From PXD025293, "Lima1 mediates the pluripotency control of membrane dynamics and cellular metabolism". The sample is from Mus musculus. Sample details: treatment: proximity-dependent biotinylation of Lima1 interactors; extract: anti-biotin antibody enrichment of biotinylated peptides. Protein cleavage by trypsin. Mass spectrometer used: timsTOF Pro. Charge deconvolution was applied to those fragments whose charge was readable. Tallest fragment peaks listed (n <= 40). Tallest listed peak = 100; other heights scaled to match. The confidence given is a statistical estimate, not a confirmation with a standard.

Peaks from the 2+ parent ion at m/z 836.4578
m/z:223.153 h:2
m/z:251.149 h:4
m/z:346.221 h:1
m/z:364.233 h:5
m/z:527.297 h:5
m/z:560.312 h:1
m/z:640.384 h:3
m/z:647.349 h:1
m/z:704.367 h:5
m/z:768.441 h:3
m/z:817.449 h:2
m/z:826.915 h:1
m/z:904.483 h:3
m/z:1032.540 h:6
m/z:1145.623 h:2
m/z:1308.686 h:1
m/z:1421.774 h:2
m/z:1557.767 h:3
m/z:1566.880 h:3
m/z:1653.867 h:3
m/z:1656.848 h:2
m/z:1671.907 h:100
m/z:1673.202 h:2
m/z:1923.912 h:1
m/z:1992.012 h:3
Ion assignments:
1671.907 → precursor
1032.540 → y(10)
704.367 → y(7)
527.297 → b(4)
364.233 → b(3)
251.149 → b(2)
904.483 → y(9)
640.384 → b(5)
768.441 → b(6)
223.153 → a(2)
1421.774 → y(13)
1145.623 → y(11)
817.449 → y(8)
346.221 → b(3)-H2O
1308.686 → y(12)
560.312 → y(5)
647.349 → y(6)
Candidate: HIIYIQSIGSLGNTR
Chance of being right: 99%
Modifications: none | Chemical formula: C74H122N22O22 | Calculated monoisotopic mass: 1670.9104 Da | Explained intensity: 89% | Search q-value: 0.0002 | Protein: Archaemetzincin-2 (Amz2, Q400C8) | Position in protein: 87-101 | Taxon: Mus musculus | Measured neutral mass: 1670.901 Da